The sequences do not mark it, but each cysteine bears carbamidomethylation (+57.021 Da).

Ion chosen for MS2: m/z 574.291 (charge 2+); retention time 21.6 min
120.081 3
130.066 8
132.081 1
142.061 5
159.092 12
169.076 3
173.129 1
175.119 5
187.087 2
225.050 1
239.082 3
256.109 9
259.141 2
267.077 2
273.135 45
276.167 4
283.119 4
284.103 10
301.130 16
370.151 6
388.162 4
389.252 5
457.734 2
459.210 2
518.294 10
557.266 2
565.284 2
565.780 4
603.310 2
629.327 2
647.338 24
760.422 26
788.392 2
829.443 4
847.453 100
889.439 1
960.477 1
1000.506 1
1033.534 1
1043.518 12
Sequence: NWSIEEITR [confident]
Calculated monoisotopic mass: 1146.5669 Da
Cleavages seen: 8 of 8
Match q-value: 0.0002
Protein match: Tryptophanase (tnaA, Q9KN05)
Measured neutral mass: 1146.567 Da
Annotation: 175.119 = y1 | 276.167 = y2 | 389.252 = y3 | 518.294 = y4 | 647.338 = y5 | 760.422 = y6 | 847.453 = y7 | 1033.534 = y8 | 301.130 = b2 | 388.162 = b3 | 259.141 = y2-17 | 629.327 = y5-18 | 829.443 = y7-18 | 283.119 = b2-18 | 284.103 = b2-17 | 370.151 = b3-18 | 273.135 = a2 | 565.284 = precursor-18(2+) | 565.780 = precursor-17(2+) | 459.210 = int(SIEE) | 159.092 = immonium W
Looks chimeric with: VGFFNPTATGQEEGLR [z=3] - 603.310 = y5 | 788.392 = y7 | 889.439 = y8 | 960.477 = y9

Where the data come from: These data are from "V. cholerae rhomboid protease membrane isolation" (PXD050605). The biological source of the sample is Vibrio cholerae O1 biovar El Tor str. N16961. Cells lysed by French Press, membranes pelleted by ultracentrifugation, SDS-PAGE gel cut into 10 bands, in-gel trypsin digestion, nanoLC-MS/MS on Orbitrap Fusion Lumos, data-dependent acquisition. Conditions of this sample: strain: N16961; material: membrane fraction; fraction: gel band 10. Digestion protease: trypsin. The mass spectrometer was Orbitrap Fusion Lumos.